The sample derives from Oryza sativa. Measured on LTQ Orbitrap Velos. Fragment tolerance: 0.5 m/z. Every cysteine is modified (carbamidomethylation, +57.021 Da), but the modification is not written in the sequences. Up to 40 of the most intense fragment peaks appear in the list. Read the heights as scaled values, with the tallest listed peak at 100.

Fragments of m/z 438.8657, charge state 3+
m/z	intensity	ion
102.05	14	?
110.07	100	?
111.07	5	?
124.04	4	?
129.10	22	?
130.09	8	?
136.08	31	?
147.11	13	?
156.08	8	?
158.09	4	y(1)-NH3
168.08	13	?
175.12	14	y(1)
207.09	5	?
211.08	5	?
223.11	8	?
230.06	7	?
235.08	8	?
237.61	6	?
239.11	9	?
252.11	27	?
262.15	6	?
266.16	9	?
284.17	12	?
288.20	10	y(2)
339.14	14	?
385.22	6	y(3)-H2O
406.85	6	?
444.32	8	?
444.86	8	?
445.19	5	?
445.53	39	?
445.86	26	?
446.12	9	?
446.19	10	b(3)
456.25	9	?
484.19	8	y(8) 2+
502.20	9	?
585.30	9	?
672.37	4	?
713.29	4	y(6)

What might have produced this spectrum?
S[+79.9663]T[+79.9663]PRGRPDLR
Chance of being right: 98%
Other possibilities: none

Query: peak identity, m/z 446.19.
m/z 446.19 is identified as b(3), representing the first 3 residues (STP), charge 1+.

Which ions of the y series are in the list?
y1, y2, y6 and y8.

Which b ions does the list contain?
b3.